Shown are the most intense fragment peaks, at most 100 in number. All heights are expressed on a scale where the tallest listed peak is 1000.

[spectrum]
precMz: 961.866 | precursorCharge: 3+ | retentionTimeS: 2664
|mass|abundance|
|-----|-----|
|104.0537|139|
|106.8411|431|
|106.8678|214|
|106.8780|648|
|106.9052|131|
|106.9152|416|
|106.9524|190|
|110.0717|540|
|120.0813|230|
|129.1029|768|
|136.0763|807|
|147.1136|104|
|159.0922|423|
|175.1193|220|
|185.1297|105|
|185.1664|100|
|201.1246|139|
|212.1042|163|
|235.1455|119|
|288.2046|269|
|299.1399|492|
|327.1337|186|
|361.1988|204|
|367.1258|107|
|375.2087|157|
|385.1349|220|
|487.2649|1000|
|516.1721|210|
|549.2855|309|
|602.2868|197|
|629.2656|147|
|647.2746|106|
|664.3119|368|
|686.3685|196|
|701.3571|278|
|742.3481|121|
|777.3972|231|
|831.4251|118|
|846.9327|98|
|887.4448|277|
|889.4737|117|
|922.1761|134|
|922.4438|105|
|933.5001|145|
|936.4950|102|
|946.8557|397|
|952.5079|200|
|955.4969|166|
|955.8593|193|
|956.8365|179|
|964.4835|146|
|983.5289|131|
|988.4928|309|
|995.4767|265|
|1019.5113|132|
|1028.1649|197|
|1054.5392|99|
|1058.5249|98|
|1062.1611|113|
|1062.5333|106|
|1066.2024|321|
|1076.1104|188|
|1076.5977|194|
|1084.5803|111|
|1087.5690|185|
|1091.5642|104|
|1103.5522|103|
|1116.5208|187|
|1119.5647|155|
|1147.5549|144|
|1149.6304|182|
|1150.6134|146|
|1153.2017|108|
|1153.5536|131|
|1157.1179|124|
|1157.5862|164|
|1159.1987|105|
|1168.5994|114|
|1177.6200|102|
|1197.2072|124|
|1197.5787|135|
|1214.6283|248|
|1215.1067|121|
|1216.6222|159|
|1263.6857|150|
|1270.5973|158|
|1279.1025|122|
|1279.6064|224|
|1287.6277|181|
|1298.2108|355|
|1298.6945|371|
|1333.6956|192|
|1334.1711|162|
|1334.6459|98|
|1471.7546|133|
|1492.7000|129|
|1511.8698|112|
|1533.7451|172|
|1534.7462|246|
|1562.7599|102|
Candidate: TVRVEFPGTPMRPLLTGIMGQALELR isolated at M+1, toss-up
Precursor neutral mass: 2882.576 Da (M+1 peak)
Labelled peaks:
104.0537	imm. M
120.0813	imm. F
175.1193	y1
201.1246	b2
288.2046	y2
686.3685	b12 2+
955.8593	p-NH3 3+
1076.1104	y20 2+
1084.5803	b10
1149.6304	y21 2+
1263.6857	y23 2+
1298.2108	b24 2+
1511.8698	y14

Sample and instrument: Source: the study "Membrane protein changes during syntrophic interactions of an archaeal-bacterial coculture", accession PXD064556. Species listed for the study: Nitratidesulfovibrio vulgaris str. Hildenborough and Methanococcus maripaludis S2. The sample: material: whole cells; medium: CCMA medium, anaerobic, 37 °C; time: stationary phase. Protease for the digest: trypsin. Tandem mass spectra were obtained on Orbitrap Exploris 480 by means of HCD fragmentation.